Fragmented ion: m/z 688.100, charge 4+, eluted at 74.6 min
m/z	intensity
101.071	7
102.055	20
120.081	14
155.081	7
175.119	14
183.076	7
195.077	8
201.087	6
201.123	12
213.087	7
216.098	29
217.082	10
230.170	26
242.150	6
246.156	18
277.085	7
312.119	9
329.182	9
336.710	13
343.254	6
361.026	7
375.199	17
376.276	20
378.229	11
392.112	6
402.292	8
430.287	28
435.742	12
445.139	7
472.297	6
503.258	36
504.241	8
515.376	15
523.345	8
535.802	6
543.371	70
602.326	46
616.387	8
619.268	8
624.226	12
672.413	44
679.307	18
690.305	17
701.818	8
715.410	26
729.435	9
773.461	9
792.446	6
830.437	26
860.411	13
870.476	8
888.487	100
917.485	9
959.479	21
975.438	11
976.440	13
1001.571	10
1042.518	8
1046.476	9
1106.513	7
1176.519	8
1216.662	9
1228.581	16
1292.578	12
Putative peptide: [TMT6plex]-K[Lactyl]LETDISQIQGEM[Oxidation]EDIVQEAR
Probability correct: 75%
Ions assigned:
- 101.071: immonium Q
- 102.055: immonium E
- 175.119: y1
- 183.076: internal EA-H2O
- 201.087: internal EA
- 201.123: internal IS
- 216.098: internal SQ
- 217.082: internal TD
- 230.170: whole tag
- 242.150: internal QI
- 246.156: y2
- 277.085: internal EM[Oxidation]
- 329.182: internal ISQ
- 336.710: b3²⁺
- 375.199: y3
- 378.229: b4-H2O²⁺
- 392.112: internal M[Oxidation]ED
- 402.292: a1
- 430.287: b1
- 435.742: b5-H2O²⁺
- 503.258: y4
- 515.376: a2
- 535.802: b7-H2O²⁺
- 543.371: b2
- 602.326: y5
- 672.413: b3
- 701.818: y12-H2O²⁺
- 715.410: y6
- 773.461: b4
- 830.437: y7
- 870.476: b5-H2O
- 888.487: b5
- 959.479: y8
- 1001.571: b6
- 1042.518: y9-CH4SO
- 1106.513: y9
- 1216.662: b8
- 1228.581: y11-CH4SO
- 1292.578: y11

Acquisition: The sample material stems from Mus musculus. The sample: strain: C57BL/6J; material: quadriceps muscle; extract: TiO2 phosphopeptide enrichment (acetyl-lysine flow-through); sex: male; mixed groups: young, aged, aged + Corylin, pooled reference. The proteins underwent trypsin digestion. For these measurements the instrument was Orbitrap Fusion Lumos.